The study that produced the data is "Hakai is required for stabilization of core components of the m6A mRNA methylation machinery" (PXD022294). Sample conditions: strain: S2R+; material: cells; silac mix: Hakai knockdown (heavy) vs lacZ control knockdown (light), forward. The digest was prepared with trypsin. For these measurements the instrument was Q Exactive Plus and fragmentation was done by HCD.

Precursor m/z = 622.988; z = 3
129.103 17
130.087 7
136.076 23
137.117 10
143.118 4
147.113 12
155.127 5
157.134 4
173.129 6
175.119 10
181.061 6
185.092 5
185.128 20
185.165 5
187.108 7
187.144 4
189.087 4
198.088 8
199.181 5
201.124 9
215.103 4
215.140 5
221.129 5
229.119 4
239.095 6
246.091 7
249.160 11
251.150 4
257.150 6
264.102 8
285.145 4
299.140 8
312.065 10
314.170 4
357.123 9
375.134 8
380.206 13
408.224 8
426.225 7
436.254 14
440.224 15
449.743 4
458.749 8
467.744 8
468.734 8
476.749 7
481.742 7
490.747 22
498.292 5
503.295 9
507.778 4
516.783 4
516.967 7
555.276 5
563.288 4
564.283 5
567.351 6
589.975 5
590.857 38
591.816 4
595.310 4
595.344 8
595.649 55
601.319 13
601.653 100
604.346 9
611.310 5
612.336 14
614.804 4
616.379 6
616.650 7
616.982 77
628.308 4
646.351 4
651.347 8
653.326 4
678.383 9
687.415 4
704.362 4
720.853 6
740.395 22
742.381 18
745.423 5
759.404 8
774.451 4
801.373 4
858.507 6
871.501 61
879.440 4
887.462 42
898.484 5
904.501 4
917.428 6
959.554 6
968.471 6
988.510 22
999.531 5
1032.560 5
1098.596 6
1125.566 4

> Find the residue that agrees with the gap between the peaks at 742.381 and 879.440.
The gap equals 137.059 and corresponds to histidine (H), which has a residue mass of 137.059.

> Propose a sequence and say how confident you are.
R(+10.01)LESVM(+15.99)HTFQNAIER(+10.01)
Certainty: very high
Lower-ranked matches: none

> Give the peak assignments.
y1 (185.128) | y2 (314.170) | b7^2 (440.224) | b8-18^2 (481.742) | b8^2 (490.747) | y4 (498.292) | b9-18^2 (555.276) | y9^2 (563.288) | b9^2 (564.283) | a5 (567.351) | y5-17 (595.310) | b5 (595.344) | precursor-64^3 (601.653) | y5 (612.336) | precursor-18^3 (616.982) | b10^2 (628.308) | b6-64 (678.383) | b12^2 (720.853) | y6 (740.395) | b6 (742.381) | b7 (879.440) | y7 (887.462) | y8 (988.510) | y9 (1125.566)

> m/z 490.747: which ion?
At m/z 490.747: b8^2, corresponding to the first 8 residues (RLESVMHT), charge 2+.

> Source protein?
RE66761p (Tom70, Q8MT29), residues 424 to 438.